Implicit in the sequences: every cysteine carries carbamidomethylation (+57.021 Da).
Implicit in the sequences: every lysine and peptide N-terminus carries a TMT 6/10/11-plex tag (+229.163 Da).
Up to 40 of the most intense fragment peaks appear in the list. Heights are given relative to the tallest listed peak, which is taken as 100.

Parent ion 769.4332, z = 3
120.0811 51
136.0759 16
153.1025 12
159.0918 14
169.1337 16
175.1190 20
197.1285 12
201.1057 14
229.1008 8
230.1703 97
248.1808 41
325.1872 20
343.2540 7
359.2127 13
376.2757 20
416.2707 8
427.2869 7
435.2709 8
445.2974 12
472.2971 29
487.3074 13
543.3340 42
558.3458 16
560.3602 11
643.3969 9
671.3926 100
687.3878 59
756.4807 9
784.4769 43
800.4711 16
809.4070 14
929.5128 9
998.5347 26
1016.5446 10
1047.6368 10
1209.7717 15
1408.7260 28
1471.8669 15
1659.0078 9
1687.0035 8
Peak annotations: [(175.1190, "y1 +R"), (435.2709, "y3 +LF"), (1408.7260, "y11"), (359.2127, "b1 +E"), (472.2971, "b2 +L"), (543.3340, "b3 +A"), (671.3926, "b4 +Q"), (784.4769, "b5 +L"), (643.3969, "a4"), (756.4807, "a5"), (120.0811, "imm. F"), (230.1703, "intact tag")]
Proposed sequence: ELAQLLPMEENFLLLFR with an M+1 precursor
How sure: almost certain
Modifications: only the fixed ones
Elemental formula: C105[13C]4H174N23[15N]O28S
Calculated monoisotopic mass: 2304.2755 Da
Explained intensity: 50%
Backbone bonds with an ion: 8 of 16
Stretches of unproven order: P7-L14, L15-F16

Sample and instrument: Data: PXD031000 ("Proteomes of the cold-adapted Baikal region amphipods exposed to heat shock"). Recorded for this sample: organism: Eulimnogammarus verrucosus; material: whole body; mixed conditions: heat shock (24.6 °C, 24 h), control 6 °C before and after exposition, pooled reference. Protein digestion was performed with trypsin. The peptides were measured on Q Exactive. Fragment peaks have been charge-reduced to 1+ wherever their charge could be determined.